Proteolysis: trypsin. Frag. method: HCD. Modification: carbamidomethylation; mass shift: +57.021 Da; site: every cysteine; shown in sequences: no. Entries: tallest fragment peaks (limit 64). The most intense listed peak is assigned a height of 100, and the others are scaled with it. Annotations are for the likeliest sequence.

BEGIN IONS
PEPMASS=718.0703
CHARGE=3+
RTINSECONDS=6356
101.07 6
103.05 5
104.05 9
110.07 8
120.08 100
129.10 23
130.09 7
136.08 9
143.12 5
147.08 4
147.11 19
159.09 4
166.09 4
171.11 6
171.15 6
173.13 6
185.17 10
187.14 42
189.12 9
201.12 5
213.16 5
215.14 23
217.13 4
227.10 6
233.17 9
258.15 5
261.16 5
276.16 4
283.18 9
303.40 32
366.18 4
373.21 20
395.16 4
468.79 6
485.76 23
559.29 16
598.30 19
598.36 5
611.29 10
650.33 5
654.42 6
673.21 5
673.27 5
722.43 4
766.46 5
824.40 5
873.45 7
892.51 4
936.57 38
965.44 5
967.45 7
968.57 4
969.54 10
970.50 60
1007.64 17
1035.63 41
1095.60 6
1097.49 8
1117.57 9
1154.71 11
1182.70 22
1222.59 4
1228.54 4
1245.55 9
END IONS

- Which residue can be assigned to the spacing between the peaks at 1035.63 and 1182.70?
  The spacing of 147.07 matches phenylalanine (F), whose residue mass is 147.07.

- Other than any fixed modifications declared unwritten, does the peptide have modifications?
  The answer is no.

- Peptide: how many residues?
  Residues: 19.

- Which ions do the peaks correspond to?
  147.11: y1 +K; 276.16: y2 +E; 373.21: y3 +P; 559.29: y4 +W; 873.45: y7 +GKE; 970.50: y8 +P; 485.76: y8++; 1117.57: y9 +F; 969.54: y17++; 215.14: b2 +TL; 598.36: b5 +INR; 766.46: b7 +PA; 936.57: b9 +LG; 468.79: b9++; 1035.63: b10 +V; 1182.70: b11 +F; 129.10: y1-H2O; 130.09: y1-NH3; 258.15: y2-H2O; 187.14: a2; 1007.64: a10; 1154.71: a11; 143.12: LG-CO internal; 171.11: LG internal; 227.10: PE internal; 283.18: PGK internal; 598.30: PGKEW internal; 120.08: F immonium; 159.09: W immonium

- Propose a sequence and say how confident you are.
  TLINRPALGVFPGKEWPEK
Estimated confidence: 0.99

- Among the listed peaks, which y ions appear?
  y1, y2, y3, y4, y7, y8, y9 and y17.

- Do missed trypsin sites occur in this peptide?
  missed=1; after K14.

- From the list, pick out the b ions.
  b2, b5, b7, b9, b10 and b11.

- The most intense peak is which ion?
  The peak at m/z 120.08 comes from F immonium, that is, the immonium ion of phenylalanine.